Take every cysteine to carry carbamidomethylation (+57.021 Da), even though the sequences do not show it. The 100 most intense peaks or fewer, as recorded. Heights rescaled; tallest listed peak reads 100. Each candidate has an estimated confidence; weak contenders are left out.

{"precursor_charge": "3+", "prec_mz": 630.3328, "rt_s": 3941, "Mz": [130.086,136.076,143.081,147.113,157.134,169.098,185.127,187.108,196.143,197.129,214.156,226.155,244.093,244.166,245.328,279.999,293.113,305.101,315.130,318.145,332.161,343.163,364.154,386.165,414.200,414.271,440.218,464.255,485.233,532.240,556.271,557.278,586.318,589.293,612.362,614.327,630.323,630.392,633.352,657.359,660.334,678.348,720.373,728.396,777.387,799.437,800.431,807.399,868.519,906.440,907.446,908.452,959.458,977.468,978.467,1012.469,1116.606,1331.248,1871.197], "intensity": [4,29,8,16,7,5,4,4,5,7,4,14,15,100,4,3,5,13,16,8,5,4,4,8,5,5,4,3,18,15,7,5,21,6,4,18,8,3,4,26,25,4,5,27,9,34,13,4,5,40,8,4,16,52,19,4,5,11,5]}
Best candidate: (fo)-AAFKPAYEAIAAAGDAVPK
Estimated confidence: 90%
Mods: formylation on the N-terminus
Calculated monoisotopic mass: 1887.9731 Da
Precursor error: +1.9 ppm
Bonds covered: 12 of 18
Protein match: 5-methyltetrahydropteroyltriglutamate--homocysteine S-methyltransferase (SMACR_05345, A0A8S8ZWH3)
Measured neutral mass: 1887.977 Da
Residues the ladder does not order: A1-F3, K4-A6, G14-D15, A16-V17
Fragment ions:
130.086: y1-NH3
136.076: imm(Y)
143.081: a2
147.113: y1
157.134: internal AI-CO
169.098: internal PA
185.127: internal AI
197.129: internal VP
226.155: y2-H2O
244.093: internal AGD
244.166: y2
293.113: internal YE
315.130: internal AAGD
318.145: b3
332.161: internal PAY
343.163: internal GDAV
364.154: internal AYE
414.271: y4
532.240: internal PAYEA
586.318: y6
614.327: b6
657.359: y7
728.396: y8
777.387: b7
799.437: y9
906.440: b8
907.446: b8 13C
908.452: b8 13C2
959.458: b9-H2O
977.468: b9
978.467: b9 13C

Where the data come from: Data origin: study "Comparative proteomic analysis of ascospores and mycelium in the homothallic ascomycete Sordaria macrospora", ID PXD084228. The sample derives from Sordaria macrospora. The sample: genotype: wild type; medium: SWG medium. Protease: trypsin. Run on Q Exactive HF, fragmented with HCD.